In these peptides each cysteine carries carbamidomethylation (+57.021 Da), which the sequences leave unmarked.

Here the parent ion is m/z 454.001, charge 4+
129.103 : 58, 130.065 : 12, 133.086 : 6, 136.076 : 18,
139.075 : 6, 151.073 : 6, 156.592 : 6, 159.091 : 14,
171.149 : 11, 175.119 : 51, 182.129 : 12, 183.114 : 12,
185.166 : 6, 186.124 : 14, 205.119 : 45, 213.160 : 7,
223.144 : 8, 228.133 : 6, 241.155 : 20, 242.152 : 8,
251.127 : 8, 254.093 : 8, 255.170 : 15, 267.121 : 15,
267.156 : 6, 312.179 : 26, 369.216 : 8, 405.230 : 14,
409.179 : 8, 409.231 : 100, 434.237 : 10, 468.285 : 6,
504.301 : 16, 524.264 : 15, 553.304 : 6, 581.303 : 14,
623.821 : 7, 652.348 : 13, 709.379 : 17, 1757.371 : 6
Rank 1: (+27.99)-VIQVVKDFFGKDPHR [probable]
Mods: formylation on the N-terminus; Matched intensity: 55%; Bond coverage: 10 of 14; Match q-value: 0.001; Measured neutral mass: 1811.975 Da
Matched peaks: 409.23: y(3) | 175.12: y(1) | 205.12: y(3) 2+ | 312.18: y(2) | 241.16: b(2) | 709.38: y(6) | 524.26: y(4) | 186.12: GK internal | 652.35: y(5) | 242.15: IQ internal | 369.22: b(3) | 223.14: b(2)-H2O | 623.82: y(10) 2+ | 213.16: a(2) | 228.13: QV internal | 156.59: y(2) 2+ | 468.29: b(4)

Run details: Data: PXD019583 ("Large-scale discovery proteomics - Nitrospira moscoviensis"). Sample: Nitrospira moscoviensis. Recorded for this sample: strain: M-1; genome: NZ_CP011801.1; material: cells; medium: NOB mineral salts medium with nitrite; setting: membrane bioreactor, steady state; extract: membrane protein fraction (DDM solubilised). Digestion enzyme: trypsin. Mass spectrometer: Q Exactive.